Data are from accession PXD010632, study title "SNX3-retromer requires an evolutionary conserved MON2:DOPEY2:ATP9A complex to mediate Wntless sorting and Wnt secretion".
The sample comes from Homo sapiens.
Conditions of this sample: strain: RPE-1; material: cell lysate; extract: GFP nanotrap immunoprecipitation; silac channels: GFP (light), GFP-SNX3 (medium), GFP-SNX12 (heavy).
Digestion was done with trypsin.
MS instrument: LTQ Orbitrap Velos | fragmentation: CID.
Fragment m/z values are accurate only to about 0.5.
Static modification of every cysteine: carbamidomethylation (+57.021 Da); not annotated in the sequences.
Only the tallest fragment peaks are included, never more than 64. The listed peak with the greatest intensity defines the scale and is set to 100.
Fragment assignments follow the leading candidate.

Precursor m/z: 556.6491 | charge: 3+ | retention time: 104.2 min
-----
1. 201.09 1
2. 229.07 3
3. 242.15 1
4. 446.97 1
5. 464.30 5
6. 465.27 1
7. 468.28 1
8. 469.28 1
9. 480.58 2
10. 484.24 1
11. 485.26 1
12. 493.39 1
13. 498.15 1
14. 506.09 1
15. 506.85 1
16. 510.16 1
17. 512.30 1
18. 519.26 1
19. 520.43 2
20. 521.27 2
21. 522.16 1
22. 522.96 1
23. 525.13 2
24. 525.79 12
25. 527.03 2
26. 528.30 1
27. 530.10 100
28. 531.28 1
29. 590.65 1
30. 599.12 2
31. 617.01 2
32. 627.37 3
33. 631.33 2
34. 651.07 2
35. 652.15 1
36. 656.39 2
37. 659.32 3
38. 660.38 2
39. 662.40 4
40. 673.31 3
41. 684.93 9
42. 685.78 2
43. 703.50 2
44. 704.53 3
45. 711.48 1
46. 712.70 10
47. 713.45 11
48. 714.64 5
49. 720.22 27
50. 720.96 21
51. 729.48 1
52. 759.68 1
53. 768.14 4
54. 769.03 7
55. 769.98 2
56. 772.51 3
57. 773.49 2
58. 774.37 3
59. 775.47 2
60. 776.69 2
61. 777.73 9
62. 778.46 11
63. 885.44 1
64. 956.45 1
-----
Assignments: 530.10 = y4, 659.32 = y5, 772.51 = y6, 656.39 = y11²⁺, 684.93 = y12²⁺, 720.22 = y13²⁺, 777.73 = y14²⁺, 229.07 = b2, 769.03 = y14-H2O²⁺, 531.28 = y4 isotope, 660.38 = y5 isotope
Likeliest peptide: LDAGNQLALIEELHK(+4.03) (very strong, 99%)
Elemental formula: C73H118[2H]4N20O24
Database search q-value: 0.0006
Taxon: Homo sapiens
Measured neutral mass: 1666.925 Da
Order not fixed by the main ion series: N5-L9, E12-K15